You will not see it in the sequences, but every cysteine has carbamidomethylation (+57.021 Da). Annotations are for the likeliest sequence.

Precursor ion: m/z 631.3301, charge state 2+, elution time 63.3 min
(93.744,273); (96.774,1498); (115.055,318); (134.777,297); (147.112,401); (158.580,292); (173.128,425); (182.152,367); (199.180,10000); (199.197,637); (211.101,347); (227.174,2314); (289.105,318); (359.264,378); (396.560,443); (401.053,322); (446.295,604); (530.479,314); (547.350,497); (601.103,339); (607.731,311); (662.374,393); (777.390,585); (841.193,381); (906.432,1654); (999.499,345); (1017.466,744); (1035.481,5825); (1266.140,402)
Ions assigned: y1 +K at 147.112, y3 +VL at 359.264, y4 +S at 446.295, y5 +T at 547.350, y6 +D at 662.374, y7 +D at 777.390, y8 +E at 906.432, y9 +E at 1035.481, b2 +LI at 227.174, y9-18 at 1017.466, a2 at 199.180
Proposed sequence: LIEEDDTSVLK
Confidence: near certain
Molecular formula: C54H92N12O22
Calculated mass: 1260.6449 Da
Error: +0.6 ppm
Explained intensity: 75%
Bond coverage: 8 of 10
Protein's organism: Bacillus subtilis
Observed mass: 1260.646 Da

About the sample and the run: Organisms in this study: Escherichia coli and Bacillus subtilis subsp. subtilis 6051-HGW. The sample: strain: ATCC 6051; material: cells; medium: Bacillus minimal medium with glucose; treatment: glucose-2-13C labeling; dose: 0% 13C2 glucose (natural abundance). Digestion: trypsin. Fragmentation: HCD; instrument: Q Exactive Plus.